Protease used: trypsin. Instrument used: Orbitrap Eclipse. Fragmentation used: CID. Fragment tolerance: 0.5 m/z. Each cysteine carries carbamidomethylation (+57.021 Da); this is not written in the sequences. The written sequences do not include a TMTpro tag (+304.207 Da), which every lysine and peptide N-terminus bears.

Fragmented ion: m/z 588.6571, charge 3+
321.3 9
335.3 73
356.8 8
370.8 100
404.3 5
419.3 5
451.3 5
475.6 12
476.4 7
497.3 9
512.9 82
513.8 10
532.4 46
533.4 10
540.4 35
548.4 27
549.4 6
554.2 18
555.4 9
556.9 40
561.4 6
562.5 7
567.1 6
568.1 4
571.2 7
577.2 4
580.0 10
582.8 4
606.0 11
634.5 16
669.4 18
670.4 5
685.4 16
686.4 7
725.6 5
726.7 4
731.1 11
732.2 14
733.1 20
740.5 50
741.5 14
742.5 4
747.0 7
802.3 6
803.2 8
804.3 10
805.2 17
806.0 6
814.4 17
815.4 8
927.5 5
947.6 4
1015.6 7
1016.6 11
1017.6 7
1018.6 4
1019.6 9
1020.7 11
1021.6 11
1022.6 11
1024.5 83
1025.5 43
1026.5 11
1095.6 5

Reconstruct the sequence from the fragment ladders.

Precursor (3+) at m/z 588.6571: neutral mass 1762.949 Da.

The y series is read from the C-terminus and starts from water plus a proton (19.018):
y? 497.3: +478.3 = an open gap
y? 554.2: +56.9 = G
y? 685.4: +131.2 = M
y? 814.4: +129.0 = E
y? 927.5: +113.1 = L/I
y? 1024.5: +97.0 = P
y? 1095.6: +71.1 = A
From the last y ion to the whole peptide (MH+): 668.4 = an open gap

Starting from a proton (1.007), the b series reads from the N-terminus:
b1 404.3: +403.3 = V with the terminal +304.21
b2 532.4: +128.1 = Q
b3 669.4: +137.0 = H
b4 740.5: +71.1 = A

Reading, N- to C-terminus: VQHAPLEMG[gap 478.3] (unresolved stretches are given as masses). Each L may be isoleucine.

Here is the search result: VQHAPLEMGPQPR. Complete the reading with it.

PQPR weighs 478.265, for the gap of 478.3.
Its calculated mass is 1762.947 Da, and the precursor gives 1762.949.

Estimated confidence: 0.99
Peak annotations: 497.3 -> y4, 554.2 -> y5, 685.4 -> y6, 814.4 -> y7, 927.5 -> y8, 1024.5 -> y9, 512.9 -> y9²⁺, 1095.6 -> y10, 548.4 -> y10²⁺, 404.3 -> b1, 532.4 -> b2, 669.4 -> b3, 335.3 -> b3²⁺, 740.5 -> b4, 370.8 -> b4²⁺, 419.3 -> b5²⁺, 540.4 -> b7²⁺, 606.0 -> b8²⁺, 634.5 -> b9²⁺, 747.0 -> b11²⁺, 533.4 -> b2+i, 670.4 -> b3+i, 686.4 -> y6+i, 741.5 -> b4+i, 815.4 -> y7+i, 1025.5 -> y9+i